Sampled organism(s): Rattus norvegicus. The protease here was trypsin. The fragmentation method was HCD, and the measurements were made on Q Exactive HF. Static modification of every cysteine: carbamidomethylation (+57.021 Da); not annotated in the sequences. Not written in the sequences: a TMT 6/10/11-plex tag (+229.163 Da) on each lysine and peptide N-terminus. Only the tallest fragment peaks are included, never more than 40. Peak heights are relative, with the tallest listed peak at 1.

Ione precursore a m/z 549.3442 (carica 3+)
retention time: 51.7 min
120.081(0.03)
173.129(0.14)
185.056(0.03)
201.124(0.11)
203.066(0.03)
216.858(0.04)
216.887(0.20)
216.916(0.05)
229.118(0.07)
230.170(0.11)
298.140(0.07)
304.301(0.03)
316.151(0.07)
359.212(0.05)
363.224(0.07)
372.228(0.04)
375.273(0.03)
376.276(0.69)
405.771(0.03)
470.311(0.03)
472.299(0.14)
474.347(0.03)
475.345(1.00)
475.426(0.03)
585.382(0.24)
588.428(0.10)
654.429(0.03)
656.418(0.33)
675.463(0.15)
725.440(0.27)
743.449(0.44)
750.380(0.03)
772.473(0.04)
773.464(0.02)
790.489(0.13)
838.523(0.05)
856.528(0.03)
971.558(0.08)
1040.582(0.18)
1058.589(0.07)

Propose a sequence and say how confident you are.
ELLASIDSLVK
Reliability: 99%

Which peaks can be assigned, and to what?
475.345 is y2; 376.276 is y1; 743.449 is b5; 656.418 is b4; 725.440 is b5-H2O; 585.382 is b3; 1040.582 is b8-H2O; 675.463 is y4; 173.129 is int SI-CO; 472.299 is b2; 790.489 is y5; 230.170 is intact tag; 201.124 is int SI; 588.428 is y3; 971.558 is b7; 229.118 is int ID; 316.151 is int SID; 298.140 is int SID-H2O; 1058.589 is b8; 359.212 is b1; 838.523 is b6-H2O; 772.473 is y5-H2O; 856.528 is b6; 203.066 is int DS; 185.056 is int DS-H2O; 773.464 is y5-NH3